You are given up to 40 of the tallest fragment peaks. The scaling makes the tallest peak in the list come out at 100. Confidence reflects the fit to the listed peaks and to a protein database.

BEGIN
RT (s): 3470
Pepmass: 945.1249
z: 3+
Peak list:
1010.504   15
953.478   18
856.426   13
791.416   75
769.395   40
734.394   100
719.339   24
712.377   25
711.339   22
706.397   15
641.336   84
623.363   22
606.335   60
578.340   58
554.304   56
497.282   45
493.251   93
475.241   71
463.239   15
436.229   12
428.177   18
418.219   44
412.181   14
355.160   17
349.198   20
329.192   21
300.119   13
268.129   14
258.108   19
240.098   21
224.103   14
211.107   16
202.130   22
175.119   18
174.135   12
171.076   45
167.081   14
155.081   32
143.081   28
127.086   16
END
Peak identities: 175.12: y1; 329.19: y3; 497.28: y5; 554.30: y6; 641.34: y7; 712.38: y8; 769.40: y9; 856.43: y10; 953.48: y11; 1010.50: y12; 719.34: y16²⁺; 202.13: b1; 349.20: b2; 436.23: b3; 493.25: b4; 606.34: b5; 734.39: b6; 791.42: b7; 418.22: b3-H2O; 475.24: b4-H2O; 174.14: a1; 578.34: a5; 706.40: a6; 127.09: int GP-CO; 143.08: int P[+15.9949]G-CO; 155.08: int GP; 171.08: int P[+15.9949]G; 211.11: int PP[+15.9949]; 240.10: int EQ-H2O; 258.11: int EQ; 268.13: int GPP[+15.9949]; 300.12: int P[+15.9949]GE; 355.16: int PGSP[+15.9949]; 412.18: int EQGP; 428.18: int P[+15.9949]GEQ
Candidate sequences:
  [+144.1021]-GFSGLQGPP[+15.9949]GPPGSP[+15.9949]GEQGPSGASGPAGPR (25%)
  [+144.1021]-GFSGLQGPP[+15.9949]GPP[+15.9949]GSPGEQGPSGASGPAGPR (20%)
  [+144.1021]-GFSGLQGPPGPP[+15.9949]GSP[+15.9949]GEQGPSGASGPAGPR (20%)
The doubt is over which residue is modified.
Neutral mass: 2832.353 Da

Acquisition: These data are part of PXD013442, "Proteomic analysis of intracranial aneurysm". Organism(s): Homo sapiens. Conditions of this sample: material: brain vessel tissue; groups in itraq mix: control and three intracranial aneurysm subgroups (pooled). Digestion of the proteins employed trypsin. Fragmentation: HCD; instrument: LTQ Orbitrap.